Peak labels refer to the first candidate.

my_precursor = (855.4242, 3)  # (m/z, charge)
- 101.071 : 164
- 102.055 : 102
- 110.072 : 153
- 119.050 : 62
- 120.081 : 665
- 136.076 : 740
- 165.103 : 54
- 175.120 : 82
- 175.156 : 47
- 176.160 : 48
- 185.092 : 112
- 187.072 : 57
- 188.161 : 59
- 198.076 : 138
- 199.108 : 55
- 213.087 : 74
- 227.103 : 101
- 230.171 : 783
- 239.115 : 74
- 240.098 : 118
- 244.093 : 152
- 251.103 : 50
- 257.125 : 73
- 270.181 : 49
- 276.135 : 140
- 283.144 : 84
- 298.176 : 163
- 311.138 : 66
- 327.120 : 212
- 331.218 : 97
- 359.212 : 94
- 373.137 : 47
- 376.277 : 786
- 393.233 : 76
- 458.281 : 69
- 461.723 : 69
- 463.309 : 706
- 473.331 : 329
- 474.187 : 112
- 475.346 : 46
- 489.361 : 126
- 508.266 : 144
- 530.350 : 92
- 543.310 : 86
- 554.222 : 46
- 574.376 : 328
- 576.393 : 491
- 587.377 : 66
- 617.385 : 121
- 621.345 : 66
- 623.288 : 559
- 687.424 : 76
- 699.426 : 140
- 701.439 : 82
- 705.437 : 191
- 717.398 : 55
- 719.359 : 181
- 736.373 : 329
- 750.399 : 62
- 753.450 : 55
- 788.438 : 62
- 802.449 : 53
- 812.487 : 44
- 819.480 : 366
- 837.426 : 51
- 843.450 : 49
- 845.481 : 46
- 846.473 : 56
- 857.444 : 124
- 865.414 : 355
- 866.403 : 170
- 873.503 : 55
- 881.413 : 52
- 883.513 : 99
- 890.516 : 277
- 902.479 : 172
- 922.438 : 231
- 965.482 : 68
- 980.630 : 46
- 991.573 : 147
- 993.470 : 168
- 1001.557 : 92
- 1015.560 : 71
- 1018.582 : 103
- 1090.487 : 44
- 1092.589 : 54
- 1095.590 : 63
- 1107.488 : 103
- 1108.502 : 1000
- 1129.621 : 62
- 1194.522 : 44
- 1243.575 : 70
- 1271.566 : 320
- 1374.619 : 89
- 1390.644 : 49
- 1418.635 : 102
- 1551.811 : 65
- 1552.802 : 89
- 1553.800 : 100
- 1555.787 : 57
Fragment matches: y1 +K[+229.1629] (376.28) | y2 +S (463.31) | y3 +L (576.39) | y4 +E (705.44) | y5 +N (819.48) | y6 +A (890.52) | y7 +Q (1018.58) | b1 +[+229.1629]-Y (393.23) | b2 +D (508.27) | b3 +D (623.29) | b4 +I (736.37) | b5 +E (865.41) | b6 +G (922.44) | b7 +A (993.47) | b8 +N[+0.9840] (1108.50) | b9 +Y (1271.57) | b10 +F (1418.64) | y4-H2O (687.42) | y5-NH3 (802.45) | y7-NH3 (1001.56) | b8-H2O (1090.49) | a5 (837.43) | a7 (965.48) | a9 (1243.58) | a10 (1390.64) | int. EG (187.07) | int. NE (244.09) | int. QQ (257.13) | int. FQ (276.14) | int. YF-CO (283.14) | int. YF (311.14) | int. EGAN[+0.9840] (373.14) | int. N[+0.9840]YFQ (554.22) | Q immonium (101.07) | E immonium (102.06) | F immonium (120.08) | Y immonium (136.08) | intact tag (230.17)
Ranked matches:
#1 [+229.1629]-YDDIEGAN[+0.9840]YFQQANELSK[+229.1629], 99%
Modifications: a TMT 6/10/11-plex tag on the N-terminus, deamidation on N8 and a TMT 6/10/11-plex tag on K18
Molecular formula: C108[13C]8H172N24[15N]2O39
Precursor error: +0.9 ppm
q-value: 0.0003
From protein: NADH-ubiquinone oxidoreductase 75 kDa subunit, mitochondrial (NDUFS1, P28331)

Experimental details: The sample is from Homo sapiens. Sample details: run type: fraction series; material: synovial tissue; mixed groups: rheumatoid arthritis pools and osteoarthritis pools; extract: high pH reversed-phase peptide fraction. The proteins underwent trypsin digestion. Recorded with HCD fragmentation (instrument: Q Exactive).